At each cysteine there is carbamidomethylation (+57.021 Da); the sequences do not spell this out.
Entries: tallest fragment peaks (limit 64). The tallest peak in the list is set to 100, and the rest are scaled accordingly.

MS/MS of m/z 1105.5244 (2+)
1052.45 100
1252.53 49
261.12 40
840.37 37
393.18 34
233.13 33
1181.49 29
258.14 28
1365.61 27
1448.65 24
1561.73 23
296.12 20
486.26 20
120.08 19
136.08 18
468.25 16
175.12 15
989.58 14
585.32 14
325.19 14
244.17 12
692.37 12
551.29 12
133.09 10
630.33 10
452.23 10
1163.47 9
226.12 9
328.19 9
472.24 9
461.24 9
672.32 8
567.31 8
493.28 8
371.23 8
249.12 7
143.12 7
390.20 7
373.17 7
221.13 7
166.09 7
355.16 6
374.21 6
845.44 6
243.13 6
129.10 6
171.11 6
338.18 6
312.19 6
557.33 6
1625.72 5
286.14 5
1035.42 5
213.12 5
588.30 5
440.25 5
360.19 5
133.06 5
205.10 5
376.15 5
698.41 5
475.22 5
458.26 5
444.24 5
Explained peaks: immonium Y at 136.08; internal-GL-CO at 143.12; internal-GL at 171.11; y1 at 175.12; b3 at 258.14; internal-LDV at 328.19; y2 at 338.18; internal-VLM[Oxidation] at 360.19; b4 at 371.23; y3 at 452.23; a5 at 458.26; b5-H2O at 468.25; internal-DVLM[Oxidation] at 475.22; b5 at 486.26; y4 at 551.29; b6-H2O at 567.31; b6 at 585.32; b7 at 698.41; y6 at 840.37; b8 at 845.44; y8-NH3 at 1035.42; y8 at 1052.45; y9-H2O at 1163.47; y9 at 1181.49; y10 at 1252.53; y11 at 1365.61; y12-CH4SO at 1448.65; y13-CH4SO at 1561.73; y13 at 1625.72
Proposed peptide: SGLLDVLM[Oxidation]LAEPDCEVNYR
Match probability: 0.99
Alternative assignments: none found
PTMs: oxidation on M8
Molecular formula: C94H152N24O33S2
Precursor mass error: -2.4 ppm
Intensity explained: 58%
Bond coverage: 14 of 18
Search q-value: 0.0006
Protein: Exocyst complex component 7 (LOC118263296, A0A2H1X227)
Position in protein: 542-560
Taxon: Spodoptera frugiperda
Measured neutral mass: 2209.034 Da

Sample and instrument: The study covers Spodoptera frugiperda and Trichoplusia ni. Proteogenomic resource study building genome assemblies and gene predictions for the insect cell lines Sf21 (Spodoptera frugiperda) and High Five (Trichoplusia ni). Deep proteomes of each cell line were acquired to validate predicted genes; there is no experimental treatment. The sample: strain: Sf21; material: cells; extract: tryptic peptides, high pH reversed-phase prefractionated; method: MaxQuant Andromeda peak list, HCD FTMS. The protein sample was treated with trypsin for digestion. Fragment peaks have been charge-reduced to 1+ wherever their charge could be determined.